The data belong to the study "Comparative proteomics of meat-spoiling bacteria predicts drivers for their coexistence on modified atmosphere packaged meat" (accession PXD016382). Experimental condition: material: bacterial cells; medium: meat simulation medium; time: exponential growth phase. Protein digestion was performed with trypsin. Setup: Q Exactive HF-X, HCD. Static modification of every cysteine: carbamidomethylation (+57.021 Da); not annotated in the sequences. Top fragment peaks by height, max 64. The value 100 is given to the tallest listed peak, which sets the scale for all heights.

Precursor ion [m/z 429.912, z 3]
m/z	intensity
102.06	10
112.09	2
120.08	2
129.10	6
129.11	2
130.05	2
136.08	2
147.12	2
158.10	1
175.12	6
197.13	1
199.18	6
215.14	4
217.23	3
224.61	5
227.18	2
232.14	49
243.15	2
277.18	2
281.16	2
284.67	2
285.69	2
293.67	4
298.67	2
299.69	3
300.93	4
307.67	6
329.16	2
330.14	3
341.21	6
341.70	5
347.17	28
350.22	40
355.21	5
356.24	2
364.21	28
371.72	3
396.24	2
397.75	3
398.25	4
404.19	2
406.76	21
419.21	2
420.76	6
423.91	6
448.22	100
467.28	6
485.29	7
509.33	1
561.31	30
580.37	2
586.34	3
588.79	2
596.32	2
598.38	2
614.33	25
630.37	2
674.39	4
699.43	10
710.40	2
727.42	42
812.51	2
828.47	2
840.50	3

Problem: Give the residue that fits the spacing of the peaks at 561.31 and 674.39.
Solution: gap=113.08; residue=leucine or isoleucine (L/I); residue mass=113.08

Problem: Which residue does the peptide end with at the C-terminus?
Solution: Arginine, R.

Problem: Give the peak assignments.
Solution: 102.06 Imm-E; 112.09 Imm-R-NH3; 129.11 a1; 158.10 y1-NH3; 175.12 y1; 197.13 internal IT-H2O; 199.18 internal LI-CO; 215.14 internal IT; 224.61 y4^2+; 227.18 internal LI; 232.14 y2; 243.15 b4^2+; 281.16 y5^2+; 298.67 b5-H2O^2+; 307.67 b5^2+; 329.16 y3-H2O; 330.14 y3-NH3; 347.17 y3; 355.21 b6-H2O^2+; 356.24 b3; 364.21 b6^2+; 420.76 b7^2+; 423.91 parent-H2O^3+; 448.22 y4; 467.28 b4-H2O; 485.29 b4; 561.31 y5; 586.34 a5; 596.32 b5-H2O; 614.33 b5; 674.39 y6; 699.43 a6; 727.42 b6; 812.51 a7; 840.50 b7

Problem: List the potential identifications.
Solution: RKAEELITN(+0.98)GR - firm, 99%

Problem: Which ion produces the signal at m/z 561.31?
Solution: m/z 561.31 is assigned as y5, that is, the last 5 residues (ITNGR), charge 1+.

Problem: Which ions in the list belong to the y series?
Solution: y1, y2, y3, y4, y5 and y6.

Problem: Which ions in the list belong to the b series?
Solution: b3, b4, b5, b6 and b7.